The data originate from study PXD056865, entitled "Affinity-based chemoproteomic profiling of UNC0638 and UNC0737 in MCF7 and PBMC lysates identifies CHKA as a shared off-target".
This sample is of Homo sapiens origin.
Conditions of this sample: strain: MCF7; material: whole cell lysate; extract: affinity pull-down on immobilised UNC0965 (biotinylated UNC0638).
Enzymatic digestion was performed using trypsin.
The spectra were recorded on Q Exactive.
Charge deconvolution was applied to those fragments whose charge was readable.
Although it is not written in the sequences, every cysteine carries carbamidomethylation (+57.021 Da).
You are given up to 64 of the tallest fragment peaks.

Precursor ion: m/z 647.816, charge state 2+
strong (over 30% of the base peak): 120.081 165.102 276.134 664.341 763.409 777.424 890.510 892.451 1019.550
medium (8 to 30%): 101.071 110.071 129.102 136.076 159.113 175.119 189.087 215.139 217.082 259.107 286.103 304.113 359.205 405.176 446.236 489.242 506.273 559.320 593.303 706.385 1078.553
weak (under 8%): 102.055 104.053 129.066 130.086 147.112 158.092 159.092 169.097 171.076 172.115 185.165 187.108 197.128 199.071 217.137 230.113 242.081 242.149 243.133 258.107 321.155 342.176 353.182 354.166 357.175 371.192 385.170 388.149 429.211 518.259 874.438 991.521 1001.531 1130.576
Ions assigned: immonium E (102.055), immonium F (120.081), y1-NH3 (158.092), y1 (175.119), a2 (189.087), b2-H2O (199.071), b2 (217.082), b3-H2O (286.103), b3 (304.113), y3-NH3 (342.176), y3 (359.205), b4-H2O (385.170), y4-NH3 (429.211), y4 (446.236), y5 (559.320), y6 (706.385), y7 (763.409), y8-H2O (874.438), y8 (892.451), y9 (991.521), y10 (1078.553)
Possible peptides:
  SESVEGFLSPSR (firm, 99%)
Modified residues: none; Calculated mass: 1293.6201 Da; Intensity explained: 41%; Measured neutral mass: 1293.617 Da; Order not shown by the fragments: S1-E2, P10-S11